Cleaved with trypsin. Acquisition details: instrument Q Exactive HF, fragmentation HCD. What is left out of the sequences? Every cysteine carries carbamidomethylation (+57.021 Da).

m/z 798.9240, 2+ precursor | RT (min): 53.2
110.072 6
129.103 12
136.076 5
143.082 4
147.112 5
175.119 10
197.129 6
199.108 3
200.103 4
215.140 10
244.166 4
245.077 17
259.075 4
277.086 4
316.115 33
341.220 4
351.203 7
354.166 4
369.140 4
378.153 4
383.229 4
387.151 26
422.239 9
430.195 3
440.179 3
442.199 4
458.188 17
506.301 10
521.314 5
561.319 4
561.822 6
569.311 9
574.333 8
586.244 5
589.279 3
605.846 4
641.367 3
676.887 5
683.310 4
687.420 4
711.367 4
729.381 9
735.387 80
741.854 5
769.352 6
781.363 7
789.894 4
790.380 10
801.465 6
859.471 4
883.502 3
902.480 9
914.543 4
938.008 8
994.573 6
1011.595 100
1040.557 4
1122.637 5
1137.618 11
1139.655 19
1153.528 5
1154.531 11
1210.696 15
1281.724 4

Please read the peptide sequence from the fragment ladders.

Precursor neutral mass is 1595.833 Da (m/z 798.9240, charge state 2+).

y ladder, starting at 19.018 for water plus a proton, read from the C-terminus:
y1 147.112: +128.094 = K
y2 244.166: +97.054 = P
y(n) 574.333: +330.167 = a gap (residues unknown)
y(n) 687.420: +113.087 = L/I
y(n) 801.465: +114.045 = N
y(n) 914.543: +113.078 = L/I
y(n) 1011.595: +97.052 = P
y(n) 1139.655: +128.060 = Q
y(n) 1210.696: +71.041 = A
y(n) 1281.724: +71.028 = A
Step from the final y ion to the whole peptide (MH+): 315.12 = possibly E + W (order not shown)

b series, reading in from the N-terminus, initial value a proton (1.007):
b2 245.077: +244.070 = possibly D + E, or M(+15.99) + P (order not shown)
b3 316.115: +71.038 = A
b4 387.151: +71.036 = A
b5 458.188: +71.037 = A
b6 586.244: +128.056 = Q
b7 683.310: +97.066 = P

Sequence with mass gaps: <244.070>AAAQPLNL<330.167>PK. Any L could be I.

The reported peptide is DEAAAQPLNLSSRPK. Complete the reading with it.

244.070: DE, 244.070 by calculation
330.167: SSR, 330.165 by calculation
Calculated mass 1595.827 Da; observed 1595.833 Da.

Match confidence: high
Peaks accounted for: y(1) (147.112) | y(2) (244.166) | y(5) (574.333) | y(6) (687.420) | y(7) (801.465) | y(8) (914.543) | y(9) (1011.595) | y(9)++ (506.301) | y(10) (1139.655) | y(11) (1210.696) | y(11)++ (605.846) | y(12) (1281.724) | y(12)++ (641.367) | y(13)++ (676.887) | b(2) (245.077) | b(3) (316.115) | b(4) (387.151) | b(5) (458.188) | b(6) (586.244) | b(7) (683.310) | y(1)-H2O (129.103) | y(9)-NH3 (994.573) | y(10)-NH3 (1122.637) | y(10)-H2O++ (561.319) | y(10)-NH3++ (561.822) | b(4)-H2O (369.140) | b(5)-H2O (440.179) | a(5) (430.195) | internal AA (143.082) | internal AQ (200.103) | internal LNL (341.220)